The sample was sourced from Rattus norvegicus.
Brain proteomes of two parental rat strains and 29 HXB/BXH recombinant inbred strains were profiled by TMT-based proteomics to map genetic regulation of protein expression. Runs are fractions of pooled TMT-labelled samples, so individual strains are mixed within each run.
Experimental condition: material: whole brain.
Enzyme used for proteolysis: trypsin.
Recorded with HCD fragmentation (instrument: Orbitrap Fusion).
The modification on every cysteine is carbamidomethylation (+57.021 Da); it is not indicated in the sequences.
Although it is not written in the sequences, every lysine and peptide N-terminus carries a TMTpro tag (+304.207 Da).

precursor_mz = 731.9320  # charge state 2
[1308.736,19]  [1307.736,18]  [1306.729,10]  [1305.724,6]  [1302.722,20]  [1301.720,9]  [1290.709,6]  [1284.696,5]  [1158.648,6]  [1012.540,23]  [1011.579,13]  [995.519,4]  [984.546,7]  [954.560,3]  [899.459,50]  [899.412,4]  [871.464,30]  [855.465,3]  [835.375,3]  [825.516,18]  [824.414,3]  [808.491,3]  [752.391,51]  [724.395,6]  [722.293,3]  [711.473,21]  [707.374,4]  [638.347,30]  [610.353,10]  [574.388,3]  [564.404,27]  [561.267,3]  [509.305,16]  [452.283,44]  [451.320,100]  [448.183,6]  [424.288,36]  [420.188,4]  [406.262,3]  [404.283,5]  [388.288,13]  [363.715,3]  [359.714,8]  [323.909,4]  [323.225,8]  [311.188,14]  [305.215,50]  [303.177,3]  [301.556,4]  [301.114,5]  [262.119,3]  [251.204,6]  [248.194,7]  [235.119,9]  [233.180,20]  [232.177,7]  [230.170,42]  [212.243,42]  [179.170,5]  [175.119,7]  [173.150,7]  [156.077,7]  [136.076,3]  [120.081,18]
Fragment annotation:
y1+ +K: 451.320
y2+ +I: 564.404
y3+ +F: 711.473
y4+ +N: 825.516
y5+ +E: 954.560
y6+ +G: 1011.579
b1+ +F: 452.283
b2+ +G: 509.305
b3+ +E: 638.347
b4+ +N: 752.391
b5+ +F: 899.459
b6+ +I: 1012.540
y4-NH3+: 808.491
b6-NH3+: 995.519
a1+: 424.288
a3+: 610.353
a4+: 724.395
a5+: 871.464
a6+: 984.546
internal NF: 262.119
internal GEN: 301.114
internal GENF: 448.183
imm(F): 120.081
tag ion: 305.215
ID: FGENFIK (0.98)
PTMs: only the fixed ones; Molecular formula: C57[13C]14H109N11[15N]4O17; Bonds covered: 6 of 6; Protein: Purine-rich element-binding protein gamma (Purg, A6IVT5); Residues: 314-320; Protein's organism: Rattus norvegicus; Residues whose order the peaks leave open: none